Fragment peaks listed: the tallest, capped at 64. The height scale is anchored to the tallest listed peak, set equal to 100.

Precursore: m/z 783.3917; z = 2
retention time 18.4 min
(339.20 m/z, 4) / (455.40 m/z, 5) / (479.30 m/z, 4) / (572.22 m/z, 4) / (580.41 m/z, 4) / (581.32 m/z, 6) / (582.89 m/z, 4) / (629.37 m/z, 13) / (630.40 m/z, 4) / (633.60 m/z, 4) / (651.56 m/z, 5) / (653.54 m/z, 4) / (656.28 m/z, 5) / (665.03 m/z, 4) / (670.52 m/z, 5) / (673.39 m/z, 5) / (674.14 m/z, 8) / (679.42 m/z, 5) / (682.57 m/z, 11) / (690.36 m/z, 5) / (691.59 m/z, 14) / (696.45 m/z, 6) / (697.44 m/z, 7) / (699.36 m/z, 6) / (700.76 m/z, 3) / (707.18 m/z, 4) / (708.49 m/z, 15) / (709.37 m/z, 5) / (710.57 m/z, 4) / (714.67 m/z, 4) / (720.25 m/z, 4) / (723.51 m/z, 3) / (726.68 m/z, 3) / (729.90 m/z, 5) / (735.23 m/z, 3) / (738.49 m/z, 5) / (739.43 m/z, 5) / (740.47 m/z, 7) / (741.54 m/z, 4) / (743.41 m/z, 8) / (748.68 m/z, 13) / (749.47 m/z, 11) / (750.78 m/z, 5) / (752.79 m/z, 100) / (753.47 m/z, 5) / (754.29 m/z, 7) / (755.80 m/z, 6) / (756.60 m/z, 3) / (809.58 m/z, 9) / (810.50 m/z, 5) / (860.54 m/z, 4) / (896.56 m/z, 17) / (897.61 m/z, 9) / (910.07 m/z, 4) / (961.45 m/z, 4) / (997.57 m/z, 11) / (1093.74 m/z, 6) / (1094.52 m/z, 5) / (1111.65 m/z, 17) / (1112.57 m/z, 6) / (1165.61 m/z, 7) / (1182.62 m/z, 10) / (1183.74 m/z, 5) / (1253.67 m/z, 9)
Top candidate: LAQAANTSTGATSSGTK
Chance of being right: 99%
Not ruled out: none in contention
Chemical formula: C62H108N20O27
Theoretical neutral mass: 1564.7693 Da
Matched intensity: 39%
Protein: GST C-terminal domain-containing protein (TCDM_02520, V5B5W2)
Location: 224-240
Protein's organism: Trypanosoma cruzi
Precursor neutral mass: 1564.769 Da
Order not shown by the fragments: L1-A2, S13-K17
Assignments:
ion	m/z
b5	455.40
y5	479.30
y6	580.41
y7	651.56
b7-17	653.54
b7	670.52
y15-18^2+	682.57
y8-18	690.36
y15^2+	691.59
y8	708.49
y8 iso1	709.37
b8-18	739.43
b8-17	740.47
y9	809.58
y9 iso1	810.50
y10	896.56
y10 iso1	897.61
y11	997.57
y12	1111.65
y12 iso1	1112.57
y13-17	1165.61
y13	1182.62
y13 iso1	1183.74
y14	1253.67

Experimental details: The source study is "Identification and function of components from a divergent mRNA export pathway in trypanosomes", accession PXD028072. The biological material was derived from Trypanosoma cruzi Dm28c. The digestion used trypsin. The peptides were measured on LTQ Orbitrap XL ETD. Fragment m/z values are accurate only to about 0.5.